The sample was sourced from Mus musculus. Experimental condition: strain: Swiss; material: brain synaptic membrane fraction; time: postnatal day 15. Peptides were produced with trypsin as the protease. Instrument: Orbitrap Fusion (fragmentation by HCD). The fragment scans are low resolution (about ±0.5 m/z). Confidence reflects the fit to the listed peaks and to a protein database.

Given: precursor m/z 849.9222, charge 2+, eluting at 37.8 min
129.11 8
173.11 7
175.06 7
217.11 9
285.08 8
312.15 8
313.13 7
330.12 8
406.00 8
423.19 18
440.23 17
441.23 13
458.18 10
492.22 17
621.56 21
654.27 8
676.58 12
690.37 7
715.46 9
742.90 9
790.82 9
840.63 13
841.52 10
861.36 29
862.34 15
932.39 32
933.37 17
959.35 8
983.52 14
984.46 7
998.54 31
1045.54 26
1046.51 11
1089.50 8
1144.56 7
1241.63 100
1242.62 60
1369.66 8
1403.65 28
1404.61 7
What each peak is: 1241.63 (y12); 1242.62 (y12 M+1); 932.39 (y9); 861.36 (y8); 1045.54 (y10); 621.56 (y12 2+); 933.37 (y9 M+1); 440.23 (b5-H2O); 862.34 (y8 M+1); 676.58 (y13-H2O 2+); 1046.51 (y10 M+1); 458.18 (b5); 312.15 (b4-H2O); 330.12 (b4); 1369.66 (y13); 654.27 (b7); 1144.56 (y11); 690.37 (y6); 175.06 (y1)
Rank 1: GNGTQPVLAGNGEDTIR, probability 99%
Modifications: none
Elemental formula: C69H115N23O27
Theoretical neutral mass: 1697.8333 Da
Precursor mass error: -2.0 ppm
Protein: BTB/POZ domain-containing protein KCTD3 (Kctd3, Q8BFX3)
Location: 162-178
Organism: Mus musculus